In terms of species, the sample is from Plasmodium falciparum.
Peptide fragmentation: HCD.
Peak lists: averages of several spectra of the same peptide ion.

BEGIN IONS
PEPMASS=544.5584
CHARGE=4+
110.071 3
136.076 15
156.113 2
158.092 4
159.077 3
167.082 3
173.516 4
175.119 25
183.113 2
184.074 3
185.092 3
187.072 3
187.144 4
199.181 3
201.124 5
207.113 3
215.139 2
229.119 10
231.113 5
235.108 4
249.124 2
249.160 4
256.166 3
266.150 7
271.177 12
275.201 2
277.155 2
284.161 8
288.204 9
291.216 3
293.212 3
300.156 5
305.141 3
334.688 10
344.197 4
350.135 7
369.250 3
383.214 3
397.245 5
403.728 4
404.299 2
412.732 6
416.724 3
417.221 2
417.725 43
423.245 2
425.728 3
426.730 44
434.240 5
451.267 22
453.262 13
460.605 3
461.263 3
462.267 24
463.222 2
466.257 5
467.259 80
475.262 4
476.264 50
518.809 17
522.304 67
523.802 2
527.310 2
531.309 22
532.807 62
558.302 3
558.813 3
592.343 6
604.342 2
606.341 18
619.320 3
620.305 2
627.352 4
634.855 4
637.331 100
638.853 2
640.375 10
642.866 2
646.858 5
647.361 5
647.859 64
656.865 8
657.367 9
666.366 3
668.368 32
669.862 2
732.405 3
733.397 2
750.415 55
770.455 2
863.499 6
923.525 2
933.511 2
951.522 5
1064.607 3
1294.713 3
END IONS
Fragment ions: 175.119 y1, 288.204 y2, 451.267 y3, 522.304 y4, 637.331 y5, 750.415 y6, 863.499 y7, 305.141 b1, 531.309 b3, 668.368 b4, 334.688 b4^2+, 383.214 b5^2+, 426.730 b6^2+, 951.522 b7, 476.264 b7^2+, 1064.607 b8, 532.807 b8^2+, 606.341 b9^2+, 656.865 b10^2+, 158.092 y1-17, 271.177 y2-17, 434.240 y3-17, 619.320 y5-18, 620.305 y5-17, 732.405 y6-18, 423.245 y7-18^2+, 604.342 y10-17^2+, 417.725 b6-18^2+, 933.511 b7-18, 467.259 b7-18^2+, 523.802 b8-18^2+, 1294.713 b10-18, 647.859 b10-18^2+, 640.375 a4, 923.525 a7, 159.077 internal DA-28, 167.082 internal PS-18, 185.092 internal PS, 187.072 internal DA, 187.144 internal TI-28, 201.124 internal LD-28, 207.113 internal AY-28, 215.139 internal TI, 229.119 internal LD, 231.113 internal FT-18, 235.108 internal AY, 249.124 internal FT, 249.160 internal YL-28, 266.150 internal PSV-18, 277.155 internal YL, 284.161 internal PSV, 300.156 internal LDA, 350.135 internal DAY, 397.245 internal PSVI, 463.222 internal LDAY, 110.071 immonium H, 136.076 immonium Y, 657.367 b10^2+ isotope, 733.397 y6-18 isotope
Leading candidate: (+144.10)-C(+57.02)IIHPSVIFTILDAYLR (almost certain, 99%)
Modified residues: an iTRAQ 4-plex tag on the N-terminus and carbamidomethylation on C1; Molecular formula: C99[13C]3H163N24[15N]O25S; Calculated monoisotopic mass: 2174.2044 Da; Cleavages seen: 15 of 16; Order not fixed by the main ion series: none